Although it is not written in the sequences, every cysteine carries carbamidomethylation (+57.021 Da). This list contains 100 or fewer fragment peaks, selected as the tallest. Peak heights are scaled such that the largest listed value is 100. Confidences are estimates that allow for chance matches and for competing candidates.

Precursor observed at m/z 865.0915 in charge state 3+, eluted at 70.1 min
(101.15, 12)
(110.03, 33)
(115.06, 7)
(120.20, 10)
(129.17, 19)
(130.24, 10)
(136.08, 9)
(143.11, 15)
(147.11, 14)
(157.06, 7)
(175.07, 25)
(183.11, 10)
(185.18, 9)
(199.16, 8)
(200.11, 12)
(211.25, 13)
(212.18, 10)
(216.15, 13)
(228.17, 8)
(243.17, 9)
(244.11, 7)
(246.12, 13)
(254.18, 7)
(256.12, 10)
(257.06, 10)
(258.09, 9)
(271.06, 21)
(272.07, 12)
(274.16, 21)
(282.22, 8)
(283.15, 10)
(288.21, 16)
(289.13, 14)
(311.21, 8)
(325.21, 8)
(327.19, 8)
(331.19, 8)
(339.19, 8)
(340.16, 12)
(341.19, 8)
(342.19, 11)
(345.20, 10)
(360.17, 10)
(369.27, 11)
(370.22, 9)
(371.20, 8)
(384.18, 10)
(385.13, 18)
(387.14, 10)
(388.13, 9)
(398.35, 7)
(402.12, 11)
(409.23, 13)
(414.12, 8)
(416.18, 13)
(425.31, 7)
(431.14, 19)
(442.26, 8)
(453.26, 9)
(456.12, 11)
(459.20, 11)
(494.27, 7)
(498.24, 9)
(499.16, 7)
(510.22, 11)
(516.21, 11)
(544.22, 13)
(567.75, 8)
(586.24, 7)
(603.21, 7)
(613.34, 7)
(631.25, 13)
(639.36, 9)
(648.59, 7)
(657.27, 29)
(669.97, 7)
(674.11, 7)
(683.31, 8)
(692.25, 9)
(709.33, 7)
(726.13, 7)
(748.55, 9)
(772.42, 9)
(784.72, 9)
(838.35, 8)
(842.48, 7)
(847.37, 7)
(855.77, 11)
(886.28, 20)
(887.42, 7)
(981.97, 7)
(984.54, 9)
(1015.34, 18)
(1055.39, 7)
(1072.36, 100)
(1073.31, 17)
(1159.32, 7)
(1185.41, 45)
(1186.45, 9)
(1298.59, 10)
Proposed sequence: TNYDHPNAMDHSLLFQHLQALK
P(correct): 90%
Alternative assignments: none found
Mods: none | Intensity explained: 18% | Residues the ladder does not order: T1-N2, Y3-D4, P6-N7, A8-D10, H11-S12, F15-L18, A20-L21
Annotation: 110.03: imm H; 120.20: imm F; 129.17: y1-H2O; 136.08: imm Y; 147.11: y1; 199.16: b2-NH3; 216.15: b2; 243.17: y2-NH3; 331.19: y3; 442.26: y4-NH3; 459.20: y4; 494.27: b4; 603.21: a5; 613.34: b5-H2O; 631.25: b5; 692.25: b12^2; 842.48: b7; 981.97: y17^2; 984.54: y8; 1159.32: b10

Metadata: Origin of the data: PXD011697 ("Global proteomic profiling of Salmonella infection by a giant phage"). Sample species: Salmonella phage SPN3US. The sample: material: cells; medium: M9CA medium with glucose. Digestion protease: trypsin. Measurements were performed with Orbitrap Fusion Lumos as the instrument. MS2 resolution: low (0.5 m/z tolerance).